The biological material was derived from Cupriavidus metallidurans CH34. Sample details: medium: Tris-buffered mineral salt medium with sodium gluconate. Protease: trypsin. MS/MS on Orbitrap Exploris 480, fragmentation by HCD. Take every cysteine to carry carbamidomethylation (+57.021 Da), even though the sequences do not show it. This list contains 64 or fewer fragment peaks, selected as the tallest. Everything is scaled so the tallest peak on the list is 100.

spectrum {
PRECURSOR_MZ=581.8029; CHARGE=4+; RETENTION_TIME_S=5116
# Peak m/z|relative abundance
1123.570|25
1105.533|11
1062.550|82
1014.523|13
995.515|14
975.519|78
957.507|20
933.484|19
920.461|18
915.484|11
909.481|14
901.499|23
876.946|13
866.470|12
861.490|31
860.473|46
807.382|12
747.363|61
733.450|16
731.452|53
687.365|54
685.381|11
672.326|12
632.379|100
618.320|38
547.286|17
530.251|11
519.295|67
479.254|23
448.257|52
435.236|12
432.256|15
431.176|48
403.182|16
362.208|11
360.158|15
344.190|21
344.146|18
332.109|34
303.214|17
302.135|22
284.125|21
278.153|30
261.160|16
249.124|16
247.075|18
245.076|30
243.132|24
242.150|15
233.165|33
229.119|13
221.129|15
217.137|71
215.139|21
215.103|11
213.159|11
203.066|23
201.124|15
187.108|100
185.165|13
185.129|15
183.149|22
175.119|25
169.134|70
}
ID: IMDVLGRPIDEAGPIEADEKR (very high)
Modified residues: none
Formula: C99H166N28O34S
Protein match: ATP synthase subunit beta (atpD, Q1LHL0)
Taxon: Cupriavidus metallidurans
Precursor neutral mass: 2323.182 Da
Order taken from the database: I1-D3, G6-A12, P14-I15
Interpreted peaks: 175.119 [y1+] | 217.137 [a2+] | 303.214 [y2+] | 360.158 [b3+] | 432.256 [y3+] | 479.254 [y8++] | 530.251 [y4-NH3+] | 547.286 [y4+] | 618.320 [y5+] | 747.363 [y6+] | 876.946 [y16++] | 933.484 [y17++] | 957.507 [y8+] | 1014.523 [y9+]
Probably co-isolated: VSDQVIAGLMK/2 at m/z 580.82, with 187.108 [b2+] | 278.153 [y2+] | 302.135 [b3+] | 448.257 [y4+] | 519.295 [y5+] | 632.379 [y6+] | 731.452 [y7+]